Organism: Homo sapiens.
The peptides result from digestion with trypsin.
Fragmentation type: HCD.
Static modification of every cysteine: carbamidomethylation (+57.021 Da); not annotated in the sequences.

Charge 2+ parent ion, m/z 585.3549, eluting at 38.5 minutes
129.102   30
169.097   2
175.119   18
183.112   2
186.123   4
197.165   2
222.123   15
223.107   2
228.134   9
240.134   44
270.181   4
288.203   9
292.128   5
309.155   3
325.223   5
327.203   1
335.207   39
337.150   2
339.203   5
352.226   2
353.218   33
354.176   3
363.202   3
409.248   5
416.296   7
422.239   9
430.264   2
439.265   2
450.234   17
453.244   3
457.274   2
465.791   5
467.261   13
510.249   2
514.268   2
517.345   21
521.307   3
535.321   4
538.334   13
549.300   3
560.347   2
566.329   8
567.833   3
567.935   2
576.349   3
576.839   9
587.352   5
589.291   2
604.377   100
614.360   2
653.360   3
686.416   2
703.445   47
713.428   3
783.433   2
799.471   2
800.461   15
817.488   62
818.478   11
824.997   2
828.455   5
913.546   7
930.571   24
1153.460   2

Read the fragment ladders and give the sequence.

Neutral precursor mass: 1168.695 Da, from m/z 585.3549 at charge 2+.

Beginning at water plus a proton (19.018), read the y ions from the C-terminus:
y1 175.119: +156.101 = R
y2 288.203: +113.084 = L/I
y3 416.296: +128.093 = K
y4 517.345: +101.049 = T
y5 604.377: +87.032 = S
y6 703.445: +99.068 = V
y7 817.488: +114.043 = N
y8 930.571: +113.083 = L/I
Interval from the last y ion to the full peptide (MH+): 239.13 = a stretch of undetermined residues

b ladder as read from the N-terminus, with a proton (1.007) as the base:
b? 240.134: +239.127 = a stretch of undetermined residues
b? 353.218: +113.084 = L/I
b? 467.261: +114.043 = N
b? 566.329: +99.068 = V
b? 653.360: +87.031 = S

So far the sequence reads {239.127}LNVSTKLR, with masses in place of the unread parts. Read L as L or I.

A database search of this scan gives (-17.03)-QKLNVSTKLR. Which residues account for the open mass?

Gap 239.127 -> (-17.03)-QK (239.127)
The whole peptide comes to 1168.693 Da, against 1168.695 measured.

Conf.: 99%
Fragment matches:
175.12	y1
222.12	b2-H2O
223.11	b2-NH3
228.13	int(LN)
240.13	b2
288.20	y2
325.22	a3
327.20	int(LNV)
335.21	b3-H2O
352.23	y6++
353.22	b3
409.25	y7++
416.30	y3
430.26	int(STKL)
439.27	a4
450.23	b4-NH3
457.27	y8-NH3++
465.79	y8++
467.26	b4
517.35	y4
538.33	a5
549.30	b5-NH3
566.33	b5
576.35	parent-H2O++
576.84	parent-NH3++
587.35	y5-NH3
604.38	y5
653.36	b6
686.42	y6-NH3
703.45	y6
799.47	y7-H2O
800.46	y7-NH3
817.49	y7
913.55	y8-NH3
930.57	y8